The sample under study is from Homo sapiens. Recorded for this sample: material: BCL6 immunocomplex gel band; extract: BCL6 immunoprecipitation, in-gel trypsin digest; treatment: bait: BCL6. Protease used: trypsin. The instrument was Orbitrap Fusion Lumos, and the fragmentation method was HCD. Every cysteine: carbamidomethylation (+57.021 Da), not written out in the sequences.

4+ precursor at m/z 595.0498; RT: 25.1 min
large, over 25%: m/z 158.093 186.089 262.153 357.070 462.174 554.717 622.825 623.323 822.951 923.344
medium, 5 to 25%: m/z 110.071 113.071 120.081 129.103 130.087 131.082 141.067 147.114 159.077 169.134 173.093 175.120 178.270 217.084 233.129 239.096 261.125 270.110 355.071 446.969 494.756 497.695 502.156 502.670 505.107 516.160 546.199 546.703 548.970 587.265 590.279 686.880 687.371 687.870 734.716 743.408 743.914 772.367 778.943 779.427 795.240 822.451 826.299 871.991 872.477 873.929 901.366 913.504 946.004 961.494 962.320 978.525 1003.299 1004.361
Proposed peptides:
* ASEAEM[Oxidation]VSAIKPPREEFLNSR | probable, 90%
Explained intensity: 31%; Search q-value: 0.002; Protein: B-cell lymphoma 6 protein (BCL6, P41182); Protein's organism: Homo sapiens; Observed mass: 2376.170 Da; Order taken from the database: A1-S2, E3-M6, P12-N19
Matched peaks: 175.120 (y1), 262.153 (y2), 622.825 (y10 2+), 686.880 (y11 2+), 743.408 (y12 2+), 778.943 (y13 2+), 822.451 (y14 2+), 871.991 (y15 2+), 159.077 (b2), 158.093 (y1-NH3), 141.067 (b2-H2O), 270.110 (b3-H2O), 131.082 (a2), 120.081 (imm(F)), 623.323 (y10 2+ M+1), 743.914 (y12 2+ M+1), 822.951 (y14 2+ M+1)